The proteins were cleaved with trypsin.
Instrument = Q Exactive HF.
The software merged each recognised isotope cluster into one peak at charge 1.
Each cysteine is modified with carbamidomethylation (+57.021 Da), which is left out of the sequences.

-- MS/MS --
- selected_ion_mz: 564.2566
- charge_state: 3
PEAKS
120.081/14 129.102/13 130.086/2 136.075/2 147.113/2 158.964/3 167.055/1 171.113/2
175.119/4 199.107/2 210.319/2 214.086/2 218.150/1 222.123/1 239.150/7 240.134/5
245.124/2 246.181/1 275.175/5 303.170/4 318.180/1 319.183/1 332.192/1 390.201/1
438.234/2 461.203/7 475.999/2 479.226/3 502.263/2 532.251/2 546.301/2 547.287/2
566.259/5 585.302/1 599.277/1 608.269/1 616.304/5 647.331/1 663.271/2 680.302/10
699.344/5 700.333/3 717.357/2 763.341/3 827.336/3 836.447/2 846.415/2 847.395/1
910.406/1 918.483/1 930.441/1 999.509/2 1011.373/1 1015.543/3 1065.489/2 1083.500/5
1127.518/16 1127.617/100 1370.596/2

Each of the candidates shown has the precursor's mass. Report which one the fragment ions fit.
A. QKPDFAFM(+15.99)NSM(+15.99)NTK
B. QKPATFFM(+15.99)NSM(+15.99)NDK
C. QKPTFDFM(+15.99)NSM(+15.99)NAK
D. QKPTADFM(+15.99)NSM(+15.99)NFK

Answer: C, QKPTFDFM(+15.99)NSM(+15.99)NAK. Matched b and y ions by option: 2 for A, 1 for B, 8 for C and 1 for D.

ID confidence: 0.99
Labelled peaks: 120.081 = b2-H2O++, 129.102 = y1-H2O+, 130.086 = y1-NH3+, 147.113 = y1+, 218.150 = y2+, 239.150 = b2-H2O+, 240.134 = b2-NH3+, 332.192 = y3+, 438.234 = b4-NH3+, 461.203 = internal-PTFD, 479.226 = y4+, 502.263 = y5-CH4SO+, 566.259 = y5+, 585.302 = b5-NH3+, 608.269 = internal-PTFDF, 616.304 = y6-CH4SO+, 663.271 = y6-NH3+, 680.302 = y6+, 699.344 = b6-H2O+, 700.333 = b6-NH3+, 717.357 = b6+, 763.341 = y7-CH4SO+, 827.336 = y7+, 846.415 = b7-H2O+, 847.395 = b7-NH3+, 910.406 = y8-CH4SO+, 1370.596 = y12-CH4SO+